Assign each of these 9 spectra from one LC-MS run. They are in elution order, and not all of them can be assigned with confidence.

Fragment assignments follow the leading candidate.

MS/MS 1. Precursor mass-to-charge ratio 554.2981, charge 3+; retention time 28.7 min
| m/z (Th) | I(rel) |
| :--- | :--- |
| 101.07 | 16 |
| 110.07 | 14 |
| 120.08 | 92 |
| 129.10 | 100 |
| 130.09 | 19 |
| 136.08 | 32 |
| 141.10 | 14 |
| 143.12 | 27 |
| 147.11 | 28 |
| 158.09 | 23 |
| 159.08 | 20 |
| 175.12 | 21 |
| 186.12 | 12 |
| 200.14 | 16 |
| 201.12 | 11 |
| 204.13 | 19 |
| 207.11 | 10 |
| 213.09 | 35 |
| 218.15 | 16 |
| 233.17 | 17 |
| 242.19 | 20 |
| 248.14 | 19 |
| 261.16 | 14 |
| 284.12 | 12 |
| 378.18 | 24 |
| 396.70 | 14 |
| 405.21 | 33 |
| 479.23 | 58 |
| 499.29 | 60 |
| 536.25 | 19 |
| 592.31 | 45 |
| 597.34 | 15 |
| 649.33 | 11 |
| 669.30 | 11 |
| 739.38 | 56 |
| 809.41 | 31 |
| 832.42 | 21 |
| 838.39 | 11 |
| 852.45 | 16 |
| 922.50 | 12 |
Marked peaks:
147.11	y_1
218.15	y_2
378.18	y_3
479.23	y_4
592.31	y_5
739.38	y_6
186.12	b_1
597.34	b_5
809.41	b_7
405.21	b_7++
922.50	b_8
129.10	y_1-H2O
130.09	y_1-NH3
200.14	y_2-H2O
201.12	y_2-NH3
396.70	b_7-NH3++
213.09	int(PD)
233.17	int(IF-CO)
261.16	int(IF)
120.08	imm. F
Peptide matches:
1) (+57.02)-KGKPEPDIFLTC(+57.02)AK (possible)
2) KGKPE(+57.02)PDIFLTC(+57.02)AK (unlikely)
3) K(+57.02)GKPEPDIFLTC(+57.02)AK (unlikely)
4) KGK(+57.02)PEPDIFLTC(+57.02)AK (unlikely)

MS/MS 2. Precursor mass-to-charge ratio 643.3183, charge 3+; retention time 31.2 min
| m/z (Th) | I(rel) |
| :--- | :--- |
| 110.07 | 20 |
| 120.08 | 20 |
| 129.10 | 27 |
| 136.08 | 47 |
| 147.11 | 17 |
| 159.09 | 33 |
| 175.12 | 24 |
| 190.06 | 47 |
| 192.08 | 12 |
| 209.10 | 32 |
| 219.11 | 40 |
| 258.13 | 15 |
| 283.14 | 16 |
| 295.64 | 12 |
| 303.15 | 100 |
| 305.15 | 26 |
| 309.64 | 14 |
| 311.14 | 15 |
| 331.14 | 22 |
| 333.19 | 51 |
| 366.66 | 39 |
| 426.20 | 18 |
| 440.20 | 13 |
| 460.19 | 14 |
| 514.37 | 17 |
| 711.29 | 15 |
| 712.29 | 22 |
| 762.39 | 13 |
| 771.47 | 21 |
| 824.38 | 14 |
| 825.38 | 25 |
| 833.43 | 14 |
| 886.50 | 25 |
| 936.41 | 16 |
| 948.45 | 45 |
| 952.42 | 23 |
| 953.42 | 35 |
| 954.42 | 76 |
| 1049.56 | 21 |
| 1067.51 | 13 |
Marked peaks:
175.12	y_1
514.37	y_4
771.47	y_6
886.50	y_7
1049.56	y_8
209.10	b_2
309.64	b_5++
366.66	b_6++
440.20	b_7++
110.07	imm. H
120.08	imm. F
136.08	imm. Y
Peptide matches:
1) AHNTH(+57.02)NFYDQELILR (likely)

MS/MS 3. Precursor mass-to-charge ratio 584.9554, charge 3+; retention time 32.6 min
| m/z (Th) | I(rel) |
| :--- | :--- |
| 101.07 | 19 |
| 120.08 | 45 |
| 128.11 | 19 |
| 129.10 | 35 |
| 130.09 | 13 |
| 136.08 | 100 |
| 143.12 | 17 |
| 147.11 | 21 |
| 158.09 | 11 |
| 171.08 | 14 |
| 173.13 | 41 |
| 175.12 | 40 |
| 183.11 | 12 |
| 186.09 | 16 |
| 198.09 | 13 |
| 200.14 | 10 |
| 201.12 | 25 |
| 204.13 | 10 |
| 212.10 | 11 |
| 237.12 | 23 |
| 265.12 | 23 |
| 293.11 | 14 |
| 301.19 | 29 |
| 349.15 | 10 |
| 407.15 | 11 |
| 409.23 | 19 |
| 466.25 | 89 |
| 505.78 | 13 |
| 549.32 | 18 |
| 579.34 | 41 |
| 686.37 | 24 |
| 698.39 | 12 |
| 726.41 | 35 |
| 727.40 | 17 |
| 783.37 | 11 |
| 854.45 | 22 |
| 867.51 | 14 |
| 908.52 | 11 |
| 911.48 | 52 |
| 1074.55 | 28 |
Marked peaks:
175.12	y_1
409.23	y_3
466.25	y_4
579.34	y_5
726.41	y_6
911.48	y_8
1074.55	y_9
201.12	b_2
158.09	y_1-NH3
183.11	b_2-H2O
173.13	a_2
186.09	int(NA)
237.12	int(TY-CO)
265.12	int(TY)
293.11	int(YE)
349.15	int(NAY)
407.15	int(YEN)
101.07	imm. Q
120.08	imm. F
136.08	imm. Y
Peptide matches:
1) VTYENAYGQFIGPHR at M+1 (confident)

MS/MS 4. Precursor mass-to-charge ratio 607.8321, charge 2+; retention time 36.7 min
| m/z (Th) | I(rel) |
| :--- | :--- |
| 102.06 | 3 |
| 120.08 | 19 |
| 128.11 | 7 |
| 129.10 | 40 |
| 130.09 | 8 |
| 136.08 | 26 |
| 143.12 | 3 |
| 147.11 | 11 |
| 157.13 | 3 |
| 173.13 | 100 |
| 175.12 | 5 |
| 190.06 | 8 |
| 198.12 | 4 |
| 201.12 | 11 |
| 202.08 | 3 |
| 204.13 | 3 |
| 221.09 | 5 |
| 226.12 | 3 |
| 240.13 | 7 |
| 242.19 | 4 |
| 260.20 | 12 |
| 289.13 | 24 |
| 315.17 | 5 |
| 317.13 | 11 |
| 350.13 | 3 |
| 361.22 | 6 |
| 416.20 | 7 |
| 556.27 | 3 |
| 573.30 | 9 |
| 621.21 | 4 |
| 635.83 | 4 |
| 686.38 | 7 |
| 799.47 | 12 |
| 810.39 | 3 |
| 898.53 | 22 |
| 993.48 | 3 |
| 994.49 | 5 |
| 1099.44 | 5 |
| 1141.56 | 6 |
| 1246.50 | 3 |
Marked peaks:
175.12	y_1
361.22	y_3
573.30	y_5
686.38	y_6
799.47	y_7
898.53	y_8
317.13	b_2
416.20	b_3
556.27	y_5-NH3
190.06	a_1
289.13	a_2
Peptide matches:
1) (+57.02)-C(+57.02)VVILPDSVR (likely)

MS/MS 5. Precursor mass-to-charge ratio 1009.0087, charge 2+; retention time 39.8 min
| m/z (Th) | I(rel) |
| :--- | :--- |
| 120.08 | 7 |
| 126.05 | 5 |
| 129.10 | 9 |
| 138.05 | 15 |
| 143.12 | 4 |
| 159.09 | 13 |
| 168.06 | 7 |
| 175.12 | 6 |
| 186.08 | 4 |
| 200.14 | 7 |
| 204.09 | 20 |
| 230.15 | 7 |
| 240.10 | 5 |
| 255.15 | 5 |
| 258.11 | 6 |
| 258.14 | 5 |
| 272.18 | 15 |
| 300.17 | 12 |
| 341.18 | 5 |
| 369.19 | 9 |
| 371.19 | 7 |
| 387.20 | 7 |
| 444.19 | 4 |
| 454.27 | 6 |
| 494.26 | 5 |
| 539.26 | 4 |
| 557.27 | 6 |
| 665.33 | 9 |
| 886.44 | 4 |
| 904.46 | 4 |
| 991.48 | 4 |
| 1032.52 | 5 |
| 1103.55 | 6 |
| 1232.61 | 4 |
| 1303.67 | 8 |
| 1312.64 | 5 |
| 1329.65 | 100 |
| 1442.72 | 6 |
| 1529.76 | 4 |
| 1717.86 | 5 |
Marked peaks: no ion series assigned
Peptide matches: unassigned

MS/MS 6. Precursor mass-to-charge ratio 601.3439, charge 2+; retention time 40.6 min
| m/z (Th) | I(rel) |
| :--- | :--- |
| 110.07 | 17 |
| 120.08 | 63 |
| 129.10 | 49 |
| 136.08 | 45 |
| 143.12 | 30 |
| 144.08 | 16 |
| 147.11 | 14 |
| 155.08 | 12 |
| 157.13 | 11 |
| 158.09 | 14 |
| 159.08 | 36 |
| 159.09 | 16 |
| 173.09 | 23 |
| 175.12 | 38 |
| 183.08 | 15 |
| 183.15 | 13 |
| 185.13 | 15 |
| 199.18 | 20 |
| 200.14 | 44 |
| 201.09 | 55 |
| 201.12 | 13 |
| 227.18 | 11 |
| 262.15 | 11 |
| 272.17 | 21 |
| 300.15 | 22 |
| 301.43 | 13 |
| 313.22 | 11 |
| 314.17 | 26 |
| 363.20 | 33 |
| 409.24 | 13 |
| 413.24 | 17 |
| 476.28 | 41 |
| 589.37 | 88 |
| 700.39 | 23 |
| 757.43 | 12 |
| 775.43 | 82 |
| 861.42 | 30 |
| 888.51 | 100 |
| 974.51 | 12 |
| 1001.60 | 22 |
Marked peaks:
175.12	y_1
262.15	y_2
363.20	y_3
476.28	y_4
589.37	y_5
775.43	y_6
888.51	y_7
1001.60	y_8
201.09	b_2
314.17	b_3
158.09	y_1-NH3
183.08	b_2-H2O
173.09	a_2
157.13	int(AI-CO)
185.13	int(AI)
199.18	int(IL-CO)
227.18	int(IL)
300.15	int(LE(+57.02))
413.24	int(ILE(+57.02))
Peptide matches:
1) EAILE(+57.02)LITSR (probable)

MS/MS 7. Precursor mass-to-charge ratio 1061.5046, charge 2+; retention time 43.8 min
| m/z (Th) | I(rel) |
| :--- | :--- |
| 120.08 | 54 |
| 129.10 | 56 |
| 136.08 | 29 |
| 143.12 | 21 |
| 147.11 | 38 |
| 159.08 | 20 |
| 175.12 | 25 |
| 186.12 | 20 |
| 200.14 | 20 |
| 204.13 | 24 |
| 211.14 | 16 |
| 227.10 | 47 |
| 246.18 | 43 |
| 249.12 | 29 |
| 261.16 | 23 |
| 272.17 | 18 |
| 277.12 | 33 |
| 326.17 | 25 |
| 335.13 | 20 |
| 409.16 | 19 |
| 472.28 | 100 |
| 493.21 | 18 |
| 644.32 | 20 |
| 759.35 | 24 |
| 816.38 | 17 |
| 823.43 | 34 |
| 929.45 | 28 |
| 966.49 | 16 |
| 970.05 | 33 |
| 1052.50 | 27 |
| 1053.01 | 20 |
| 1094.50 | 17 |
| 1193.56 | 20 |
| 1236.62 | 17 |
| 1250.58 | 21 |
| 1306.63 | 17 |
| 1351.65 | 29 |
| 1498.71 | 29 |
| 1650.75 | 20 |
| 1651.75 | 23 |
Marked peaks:
147.11	y_1
246.18	y_2
472.28	y_4
644.32	y_5
759.35	y_6
816.38	y_7
929.45	y_8
1236.62	y_11
1351.65	y_12
1498.71	y_13
277.12	b_2
1094.50	b_9
1193.56	b_10
1306.63	b_11
1650.75	b_14
129.10	y_1-H2O
493.21	b_4-H2O
249.12	a_2
1052.50	prec-H2O++
1053.01	prec-NH3++
227.10	int(PE)
261.16	int(LF)
326.17	int(PEV)
120.08	imm. F
1651.75	b_14 13C
Peptide matches:
1) EFFSLFDHAVLGDD(+57.02)PEVK (likely)

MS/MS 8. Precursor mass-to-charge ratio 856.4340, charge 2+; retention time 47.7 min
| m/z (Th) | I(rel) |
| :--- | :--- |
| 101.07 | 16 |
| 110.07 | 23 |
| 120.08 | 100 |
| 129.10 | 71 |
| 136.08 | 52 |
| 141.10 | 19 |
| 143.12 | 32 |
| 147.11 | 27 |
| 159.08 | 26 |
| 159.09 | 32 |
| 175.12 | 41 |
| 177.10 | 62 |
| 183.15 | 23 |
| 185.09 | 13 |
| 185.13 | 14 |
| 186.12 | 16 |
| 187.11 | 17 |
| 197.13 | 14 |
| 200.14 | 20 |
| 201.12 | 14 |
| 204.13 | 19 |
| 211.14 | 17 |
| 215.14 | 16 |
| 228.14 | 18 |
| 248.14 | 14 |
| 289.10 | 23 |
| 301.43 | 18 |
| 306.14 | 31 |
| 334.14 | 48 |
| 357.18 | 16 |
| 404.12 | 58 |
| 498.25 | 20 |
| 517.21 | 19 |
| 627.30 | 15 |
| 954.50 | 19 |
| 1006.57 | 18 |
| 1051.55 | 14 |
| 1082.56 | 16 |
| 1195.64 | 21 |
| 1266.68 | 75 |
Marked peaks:
147.11	y_1
498.25	y_4
627.30	y_5
954.50	y_8
1082.56	y_9
1195.64	y_10
289.10	b_2
404.12	b_3
517.21	b_4
129.10	y_1-H2O
101.07	imm. Q
136.08	imm. Y
Peptide matches:
1) (+43.01)-MNDILQTLLESTYK (probable)

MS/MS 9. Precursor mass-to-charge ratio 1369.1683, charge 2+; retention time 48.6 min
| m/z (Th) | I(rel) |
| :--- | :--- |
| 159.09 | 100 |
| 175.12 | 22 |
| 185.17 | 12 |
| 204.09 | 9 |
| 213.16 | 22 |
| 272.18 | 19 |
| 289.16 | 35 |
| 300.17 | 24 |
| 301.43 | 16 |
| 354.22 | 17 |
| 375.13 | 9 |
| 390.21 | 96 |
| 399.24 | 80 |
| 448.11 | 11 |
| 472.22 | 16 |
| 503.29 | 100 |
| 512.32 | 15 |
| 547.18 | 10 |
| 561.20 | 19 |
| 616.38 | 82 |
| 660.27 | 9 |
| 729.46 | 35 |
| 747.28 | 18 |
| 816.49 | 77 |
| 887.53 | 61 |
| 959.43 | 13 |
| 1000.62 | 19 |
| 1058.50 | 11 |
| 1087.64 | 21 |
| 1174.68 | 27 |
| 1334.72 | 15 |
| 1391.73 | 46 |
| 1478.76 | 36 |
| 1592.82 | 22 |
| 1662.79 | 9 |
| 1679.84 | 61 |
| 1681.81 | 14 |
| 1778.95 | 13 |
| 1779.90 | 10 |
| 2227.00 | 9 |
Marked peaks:
175.12	y_1
289.16	y_2
390.21	y_3
503.29	y_4
616.38	y_5
729.46	y_6
816.49	y_7
887.53	y_8
1000.62	y_9
1087.64	y_10
1174.68	y_11
1334.72	y_12
1391.73	y_13
1478.76	y_14
1592.82	y_15
1679.84	y_16
213.16	b_2
399.24	b_3
512.32	b_4
959.43	b_8
1058.50	b_9
185.17	a_2
272.18	int(LW-CO)
300.17	int(LW)
375.13	int(C(+57.02)DV)
448.11	int(GDC(+57.02)D)
472.22	int(WLGD)
159.09	imm. W
Peptide matches:
1) VLWLGDC(+57.02)DVSNSGC(+57.02)SSLASLLLTNR (likely)

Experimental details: Derived from Equus caballus. Sample details: material: embryo (conceptus). The proteins had been digested by trypsin. Instrument = Q Exactive HF; fragmentation = HCD.